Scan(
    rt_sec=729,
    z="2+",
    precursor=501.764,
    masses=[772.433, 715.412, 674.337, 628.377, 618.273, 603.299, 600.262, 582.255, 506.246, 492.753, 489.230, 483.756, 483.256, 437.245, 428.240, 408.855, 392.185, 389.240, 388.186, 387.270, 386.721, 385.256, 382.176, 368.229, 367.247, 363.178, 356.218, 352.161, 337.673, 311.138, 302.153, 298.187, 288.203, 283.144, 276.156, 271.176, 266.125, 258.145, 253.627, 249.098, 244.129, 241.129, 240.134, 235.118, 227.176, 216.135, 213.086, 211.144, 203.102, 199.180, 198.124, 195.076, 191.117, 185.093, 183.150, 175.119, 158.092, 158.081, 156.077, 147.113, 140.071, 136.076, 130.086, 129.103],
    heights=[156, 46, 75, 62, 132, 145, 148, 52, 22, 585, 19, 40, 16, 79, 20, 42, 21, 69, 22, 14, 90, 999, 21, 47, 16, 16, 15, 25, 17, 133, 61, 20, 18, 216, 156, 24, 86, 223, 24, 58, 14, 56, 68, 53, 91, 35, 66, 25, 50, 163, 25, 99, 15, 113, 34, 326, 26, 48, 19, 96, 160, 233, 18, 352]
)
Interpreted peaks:
m/z 385.256: y3
m/z 492.753: precursor-H2O(2+)
m/z 175.119: y1
m/z 772.433: y7
m/z 600.262: b6-H2O
m/z 618.273: b6
m/z 386.721: y7(2+)
m/z 437.245: y8(2+)
m/z 213.086: b2-H2O
m/z 628.377: y5
m/z 203.102: a2
m/z 368.229: y3-NH3
m/z 715.412: y6
m/z 216.135: SK internal
m/z 183.150: PL-CO internal
m/z 158.092: y1-NH3
m/z 211.144: PL internal
m/z 198.124: SK-H2O internal
m/z 271.176: y2-NH3
m/z 388.186: GSKD internal
m/z 428.240: y8-H2O(2+)
m/z 288.203: y2
m/z 483.256: y4-NH3
m/z 367.247: y3-H2O
m/z 244.129: KD internal
Candidate: ETGSKDPLR
Estimated confidence: 0.99
Molecular formula: C41H71N13O16
Bond coverage: 7 of 8
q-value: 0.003
Observed mass: 1001.513 Da

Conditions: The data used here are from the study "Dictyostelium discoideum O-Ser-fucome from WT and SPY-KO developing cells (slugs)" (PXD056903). Material from Dictyostelium discoideum was analysed. Sample details: strain: AX3; genotype: wild type; treatment: immunoprecipitation with anti-O-Ser-fucose antibody; extract: anti-FOS immunoprecipitate. Enzyme: trypsin. Recorded with HCD fragmentation (instrument: Q Exactive Plus).